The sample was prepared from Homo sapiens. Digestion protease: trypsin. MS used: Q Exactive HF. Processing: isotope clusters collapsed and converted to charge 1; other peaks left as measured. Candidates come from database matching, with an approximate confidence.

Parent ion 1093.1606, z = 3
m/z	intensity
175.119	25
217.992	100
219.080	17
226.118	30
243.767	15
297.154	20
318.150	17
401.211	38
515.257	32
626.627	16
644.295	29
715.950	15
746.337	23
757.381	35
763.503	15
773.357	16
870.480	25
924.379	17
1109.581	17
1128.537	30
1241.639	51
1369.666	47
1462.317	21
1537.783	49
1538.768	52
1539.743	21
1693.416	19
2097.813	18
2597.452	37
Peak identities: 175.12 -> y1, 401.21 -> y3, 515.26 -> y4, 644.30 -> y5, 757.38 -> y6, 870.48 -> y7, 1128.54 -> y9, 1241.64 -> y10, 1537.78 -> y14, 219.08 -> b2, 318.15 -> b3, 746.34 -> b7, 226.12 -> PAG internal, 297.15 -> PAGA internal
Peptide call: M(ox)AVDALEYDESAEDANPAGALEEILENPER
Probability correct: 0.90
Modified residues: oxidation on M1
Formula: C137H213N35O56S
Theoretical neutral mass: 3276.4616 Da
Precursor mass error: -0.5 ppm
Backbone bonds with an ion: 12 of 29
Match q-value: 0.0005
Source protein: Transcription elongation factor SPT6 (SUPT6H, Q7KZ85)
Organism: Homo sapiens
Observed mass: 3276.460 Da